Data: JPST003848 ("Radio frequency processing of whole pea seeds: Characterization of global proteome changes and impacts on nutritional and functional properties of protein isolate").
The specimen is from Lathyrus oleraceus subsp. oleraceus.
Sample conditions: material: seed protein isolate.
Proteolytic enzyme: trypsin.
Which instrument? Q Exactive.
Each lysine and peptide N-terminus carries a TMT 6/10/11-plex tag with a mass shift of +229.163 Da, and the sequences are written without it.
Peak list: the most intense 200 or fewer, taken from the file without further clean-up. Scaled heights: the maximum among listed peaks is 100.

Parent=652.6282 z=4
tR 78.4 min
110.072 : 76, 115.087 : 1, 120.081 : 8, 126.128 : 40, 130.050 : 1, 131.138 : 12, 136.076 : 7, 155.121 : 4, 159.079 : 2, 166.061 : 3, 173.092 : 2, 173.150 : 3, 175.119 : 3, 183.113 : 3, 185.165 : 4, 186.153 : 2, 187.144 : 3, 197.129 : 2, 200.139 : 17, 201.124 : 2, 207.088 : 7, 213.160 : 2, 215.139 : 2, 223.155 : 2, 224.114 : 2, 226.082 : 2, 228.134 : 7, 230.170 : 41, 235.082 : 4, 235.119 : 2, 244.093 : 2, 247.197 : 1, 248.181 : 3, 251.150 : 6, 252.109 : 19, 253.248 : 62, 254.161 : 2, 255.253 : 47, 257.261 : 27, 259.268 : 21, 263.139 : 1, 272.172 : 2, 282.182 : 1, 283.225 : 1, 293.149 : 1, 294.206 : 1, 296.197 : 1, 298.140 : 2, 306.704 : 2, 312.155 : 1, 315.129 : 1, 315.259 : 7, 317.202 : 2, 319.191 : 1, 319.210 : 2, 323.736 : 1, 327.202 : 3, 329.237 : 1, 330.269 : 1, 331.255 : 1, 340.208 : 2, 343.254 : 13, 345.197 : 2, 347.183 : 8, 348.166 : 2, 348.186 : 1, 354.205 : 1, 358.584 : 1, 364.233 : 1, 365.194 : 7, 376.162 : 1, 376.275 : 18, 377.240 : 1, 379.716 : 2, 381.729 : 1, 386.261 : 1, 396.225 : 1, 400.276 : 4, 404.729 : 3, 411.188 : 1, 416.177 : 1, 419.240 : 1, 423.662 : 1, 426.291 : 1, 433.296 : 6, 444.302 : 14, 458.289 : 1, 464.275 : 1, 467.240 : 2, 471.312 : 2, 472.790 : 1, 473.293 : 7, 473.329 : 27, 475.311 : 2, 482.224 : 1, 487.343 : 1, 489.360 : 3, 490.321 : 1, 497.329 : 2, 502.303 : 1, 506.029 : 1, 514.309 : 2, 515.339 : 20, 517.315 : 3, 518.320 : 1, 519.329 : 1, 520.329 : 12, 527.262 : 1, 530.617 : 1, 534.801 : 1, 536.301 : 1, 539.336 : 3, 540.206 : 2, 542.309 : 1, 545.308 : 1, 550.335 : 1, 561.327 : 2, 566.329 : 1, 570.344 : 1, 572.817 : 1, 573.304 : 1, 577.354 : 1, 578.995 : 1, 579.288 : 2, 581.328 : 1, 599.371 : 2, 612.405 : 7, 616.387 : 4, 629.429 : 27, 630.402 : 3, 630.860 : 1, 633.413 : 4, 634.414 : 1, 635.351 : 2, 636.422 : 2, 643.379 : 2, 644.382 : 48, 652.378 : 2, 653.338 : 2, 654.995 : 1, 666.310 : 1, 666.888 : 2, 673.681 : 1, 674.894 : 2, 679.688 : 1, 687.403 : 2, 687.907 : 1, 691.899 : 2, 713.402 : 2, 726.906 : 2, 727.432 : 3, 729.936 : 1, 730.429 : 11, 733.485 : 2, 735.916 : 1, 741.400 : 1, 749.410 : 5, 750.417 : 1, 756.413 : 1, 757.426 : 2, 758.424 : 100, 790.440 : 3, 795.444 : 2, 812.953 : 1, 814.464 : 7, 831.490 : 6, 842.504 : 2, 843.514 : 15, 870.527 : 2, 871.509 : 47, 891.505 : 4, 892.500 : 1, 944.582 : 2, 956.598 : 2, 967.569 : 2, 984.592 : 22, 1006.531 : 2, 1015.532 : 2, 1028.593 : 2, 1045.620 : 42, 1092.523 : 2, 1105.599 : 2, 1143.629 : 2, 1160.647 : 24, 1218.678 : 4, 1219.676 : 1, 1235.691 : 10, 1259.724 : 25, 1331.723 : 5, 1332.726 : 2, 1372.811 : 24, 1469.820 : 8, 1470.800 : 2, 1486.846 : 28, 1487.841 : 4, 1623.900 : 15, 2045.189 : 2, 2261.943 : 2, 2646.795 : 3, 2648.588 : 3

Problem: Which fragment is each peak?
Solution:
y1 +K: 376.275
y2 +P: 473.329
y3 +R: 629.429
y5 +SD: 831.490
y6 +L: 944.582
y6²⁺: 472.790
y7 +T: 1045.620
y8 +D: 1160.647
y9 +V: 1259.724
y10 +L: 1372.811
y11 +N: 1486.846
y12 +H: 1623.900
b1 +I: 343.254
b2 +T: 444.302
b3 +A: 515.339
b4 +E: 644.382
b5 +N: 758.424
b6 +L: 871.509
b7 +L: 984.592
b8²⁺ +H: 561.327
b9 +N: 1235.691
b10²⁺ +L: 674.894
y3-NH3: 612.405
y3-NH3²⁺: 306.704
y4-NH3: 727.432
y5-NH3: 814.464
y6-NH3²⁺: 464.275
y7-NH3: 1028.593
y7-H2O²⁺: 514.309
y8-NH3: 1143.629
y11-NH3: 1469.820
b2-H2O: 426.291
b3-H2O: 497.329
b5-NH3: 741.400
b7-NH3: 967.569
b9-NH3: 1218.678
a1: 315.259
a3: 487.343
a4: 616.387
a5: 730.429
a6: 843.514
a7: 956.598
int TA: 173.092
int LS-H2O: 183.113
int LV-CO: 185.165
int TL-CO: 187.144
int TL-H2O: 197.129
int NL-CO: 200.139
int LS: 201.124
int LV: 213.160
int TL: 215.139
int LH-CO: 223.155
int HN-CO: 224.114
int EN-H2O: 226.082
int NL: 228.134
int EN: 244.093
int LH: 251.150
int HN: 252.109
int RP: 254.161
int AEN: 315.129
int NLV: 327.202
int LLH: 364.233
int LHN: 365.194
int TAEN: 416.177
H immonium: 110.072
intact tag: 230.170
reporter ion: 126.128
reporter ion: 131.138
b9-NH3+i: 1219.676
y11+i: 1487.841

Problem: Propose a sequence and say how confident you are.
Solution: ITAENLLHNLVDTLSDRPK (0.99)

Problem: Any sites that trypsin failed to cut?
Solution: No missed cleavages.

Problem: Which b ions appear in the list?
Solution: b1, b2, b3, b4, b5, b6, b7, b8, b9 and b10.

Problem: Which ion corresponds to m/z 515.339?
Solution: m/z 515.339 is labelled b3, which refers to the first 3 residues (ITA), charge 1+.